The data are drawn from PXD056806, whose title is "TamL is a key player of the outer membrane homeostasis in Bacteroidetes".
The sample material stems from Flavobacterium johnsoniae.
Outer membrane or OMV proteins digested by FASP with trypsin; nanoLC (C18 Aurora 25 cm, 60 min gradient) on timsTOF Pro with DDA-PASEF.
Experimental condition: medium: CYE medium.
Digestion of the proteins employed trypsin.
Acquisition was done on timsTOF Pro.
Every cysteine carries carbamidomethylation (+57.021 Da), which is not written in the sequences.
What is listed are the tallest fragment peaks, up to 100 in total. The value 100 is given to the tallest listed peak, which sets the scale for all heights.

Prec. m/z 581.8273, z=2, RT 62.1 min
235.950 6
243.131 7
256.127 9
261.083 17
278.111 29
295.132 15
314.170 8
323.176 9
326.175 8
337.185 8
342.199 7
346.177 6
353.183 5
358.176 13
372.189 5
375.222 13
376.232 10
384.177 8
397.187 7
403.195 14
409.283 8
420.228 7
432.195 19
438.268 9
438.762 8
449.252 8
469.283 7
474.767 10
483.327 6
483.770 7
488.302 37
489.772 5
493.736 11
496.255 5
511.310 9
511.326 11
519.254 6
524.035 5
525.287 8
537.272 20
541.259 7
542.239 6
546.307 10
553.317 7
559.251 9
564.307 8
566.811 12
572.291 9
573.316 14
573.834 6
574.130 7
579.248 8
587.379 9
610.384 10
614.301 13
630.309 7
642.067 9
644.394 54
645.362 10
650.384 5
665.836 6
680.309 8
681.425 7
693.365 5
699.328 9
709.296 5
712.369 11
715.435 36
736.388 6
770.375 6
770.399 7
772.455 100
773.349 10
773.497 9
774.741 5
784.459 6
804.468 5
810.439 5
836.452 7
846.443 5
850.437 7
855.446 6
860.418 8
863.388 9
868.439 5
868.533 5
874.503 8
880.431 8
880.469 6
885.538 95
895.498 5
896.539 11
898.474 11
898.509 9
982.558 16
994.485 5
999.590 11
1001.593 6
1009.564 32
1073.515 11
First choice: YNLGAGVLLDK
Conf.: very strong
Mods: none | Monoisotopic mass: 1161.6394 Da | Intensity explained: 39% | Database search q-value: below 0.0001 | From protein: CarboxypepD_reg-like domain-containing protein (SAMN05444388_11198, A0A1M5TEN5) | Residues: 508-518 | Taxon: Flavobacterium johnsoniae | Observed mass: 1161.640 Da | Order not shown by the fragments: L9-K11
Annotated peaks: 261.08: b(2)-NH3, 278.11: b(2), 342.20: int(LLD), 375.22: y(3), 488.30: y(4), 519.25: b(5), 559.25: b(6)-NH3, 573.32: prec-NH3 2+, 587.38: y(5), 644.39: y(6), 715.44: y(7), 772.46: y(8), 885.54: y(9), 982.56: y(10)-NH3, 999.59: y(10)